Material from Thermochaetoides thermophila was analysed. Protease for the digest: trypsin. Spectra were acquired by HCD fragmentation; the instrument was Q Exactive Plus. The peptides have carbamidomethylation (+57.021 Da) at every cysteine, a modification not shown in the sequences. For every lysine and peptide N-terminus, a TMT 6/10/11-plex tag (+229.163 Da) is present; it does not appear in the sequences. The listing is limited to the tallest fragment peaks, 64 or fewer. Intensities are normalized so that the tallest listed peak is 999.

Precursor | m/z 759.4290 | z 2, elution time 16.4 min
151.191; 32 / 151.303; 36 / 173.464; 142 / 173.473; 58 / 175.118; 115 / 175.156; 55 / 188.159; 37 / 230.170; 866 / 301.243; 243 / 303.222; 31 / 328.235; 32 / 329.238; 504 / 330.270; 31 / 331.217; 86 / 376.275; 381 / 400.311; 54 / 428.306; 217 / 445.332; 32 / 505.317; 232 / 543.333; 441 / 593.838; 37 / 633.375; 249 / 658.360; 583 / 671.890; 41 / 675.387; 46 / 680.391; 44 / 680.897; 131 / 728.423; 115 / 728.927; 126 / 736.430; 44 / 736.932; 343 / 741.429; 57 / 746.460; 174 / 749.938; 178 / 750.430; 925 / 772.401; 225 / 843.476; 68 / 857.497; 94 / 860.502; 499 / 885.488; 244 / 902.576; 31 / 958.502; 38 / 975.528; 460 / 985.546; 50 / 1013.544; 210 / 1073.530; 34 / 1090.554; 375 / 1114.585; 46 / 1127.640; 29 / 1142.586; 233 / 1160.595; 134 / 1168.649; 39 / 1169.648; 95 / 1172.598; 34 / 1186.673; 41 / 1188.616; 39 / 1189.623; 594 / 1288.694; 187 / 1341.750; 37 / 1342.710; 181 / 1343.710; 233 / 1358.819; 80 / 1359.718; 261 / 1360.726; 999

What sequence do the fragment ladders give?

The uncharged mass of the precursor at m/z 759.4290 (2+) is 1516.843 Da.

y ions in order from the C-terminus, measured from water plus a proton (19.018):
y1 376.275: +357.257 = K(+229.16)
y2 505.317: +129.042 = E
y3 633.375: +128.058 = Q
y4 746.460: +113.085 = L/I
y5 860.502: +114.042 = N
y6 975.528: +115.026 = D
y7 1090.554: +115.026 = D
y8 1189.623: +99.069 = V
Intact peptide (MH+) less the final y ion: 328.23 = V with the terminal +229.16

Start at 1.007 (a proton) and follow the b series from the N-terminus:
b1 329.238: +328.231 = V with the terminal +229.16
b2 428.306: +99.068 = V
b3 543.333: +115.027 = D
b4 658.360: +115.027 = D
b5 772.401: +114.041 = N
b6 885.488: +113.087 = L/I
b7 1013.544: +128.056 = Q
b8 1142.586: +129.042 = E
Final b -> MH+ less water: 357.25 = K(+229.16)

The peptide matched here is VVDDNLQEK; its mass is calculated as 1516.850 Da. The masses do not tell L from I, so that choice is not read from the ladders.

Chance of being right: 99%
Matched peaks:
intact tag 230.170
a1 301.243
b1 329.238
y1 376.275
a2 400.311
b2 428.306
y2 505.317
b3 543.333
y3 633.375
b4 658.360
y4 746.460
prec-H2O²⁺ 750.430
b5 772.401
y5-NH3 843.476
a6 857.497
y5 860.502
b6 885.488
y6-NH3 958.502
y6 975.528
a7 985.546
b7 1013.544
y7-NH3 1073.530
y7 1090.554
a8 1114.585
b8 1142.586
y8-NH3 1172.598
y8 1189.623